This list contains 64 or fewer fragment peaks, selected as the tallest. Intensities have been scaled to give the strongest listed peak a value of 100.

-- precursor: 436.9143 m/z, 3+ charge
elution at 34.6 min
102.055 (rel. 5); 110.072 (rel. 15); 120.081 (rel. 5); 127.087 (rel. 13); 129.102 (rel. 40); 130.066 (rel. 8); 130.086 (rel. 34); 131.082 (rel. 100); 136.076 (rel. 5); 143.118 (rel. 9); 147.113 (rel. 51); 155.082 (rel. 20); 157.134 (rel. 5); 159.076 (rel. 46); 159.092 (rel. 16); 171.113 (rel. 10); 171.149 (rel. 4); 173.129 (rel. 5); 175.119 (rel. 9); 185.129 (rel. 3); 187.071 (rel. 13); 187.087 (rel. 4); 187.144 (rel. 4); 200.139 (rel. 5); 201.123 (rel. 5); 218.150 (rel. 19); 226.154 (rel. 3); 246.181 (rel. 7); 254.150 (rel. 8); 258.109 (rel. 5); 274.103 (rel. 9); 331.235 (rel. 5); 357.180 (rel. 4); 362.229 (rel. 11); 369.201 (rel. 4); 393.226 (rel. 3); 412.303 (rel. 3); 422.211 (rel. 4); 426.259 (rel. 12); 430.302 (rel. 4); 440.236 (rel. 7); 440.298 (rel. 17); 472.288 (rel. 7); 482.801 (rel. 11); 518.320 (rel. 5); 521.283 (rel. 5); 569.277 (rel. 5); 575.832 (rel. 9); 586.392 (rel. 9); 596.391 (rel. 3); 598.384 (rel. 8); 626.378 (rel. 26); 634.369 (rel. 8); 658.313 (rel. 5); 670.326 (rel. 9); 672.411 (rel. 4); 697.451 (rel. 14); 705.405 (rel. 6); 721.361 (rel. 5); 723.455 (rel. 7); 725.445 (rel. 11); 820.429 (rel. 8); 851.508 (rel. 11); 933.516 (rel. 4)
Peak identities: 147.113 -> y1+, 218.150 -> y2+, 331.235 -> y3+, 430.302 -> y4+, 586.392 -> y6+, 723.455 -> y7+, 362.229 -> y7++, 851.508 -> y9+, 426.259 -> y9++, 482.801 -> y10++, 518.320 -> y11++, 575.832 -> y12++, 159.076 -> b2+, 274.103 -> b3+, 129.102 -> y1-H2O+, 130.086 -> y1-NH3+, 200.139 -> y2-H2O+, 201.123 -> y2-NH3+, 131.082 -> a2+, 143.118 -> int. LG-CO, 157.134 -> int. AL-CO, 171.113 -> int. LG, 185.129 -> int. AL, 187.071 -> int. AD, 258.109 -> int. ADA, 357.180 -> int. DALG, 393.226 -> int. HGVV, 110.072 -> imm. H
Call: SADALGAHGVVIAK
ID confidence: 99%
Competing matches: none close
Mass error: +1.0 ppm | Bond coverage: 10 of 13 | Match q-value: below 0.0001 | Protein: RNA methyltransferase, TrmH family, group 3 (MXAN_3063, Q1D7V2) | Residues: 149-162 | Protein's organism: Myxococcus xanthus | Observed mass: 1307.721 Da

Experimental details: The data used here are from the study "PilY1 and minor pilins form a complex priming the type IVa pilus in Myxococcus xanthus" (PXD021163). The sample material stems from Myxococcus xanthus DK 1622. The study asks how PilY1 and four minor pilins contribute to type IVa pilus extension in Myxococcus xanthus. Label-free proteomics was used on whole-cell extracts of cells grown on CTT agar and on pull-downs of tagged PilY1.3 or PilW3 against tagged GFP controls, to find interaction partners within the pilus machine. Sample conditions: strain: DK1622 derivative. Enzyme used for proteolysis: trypsin. Recorded on Q Exactive.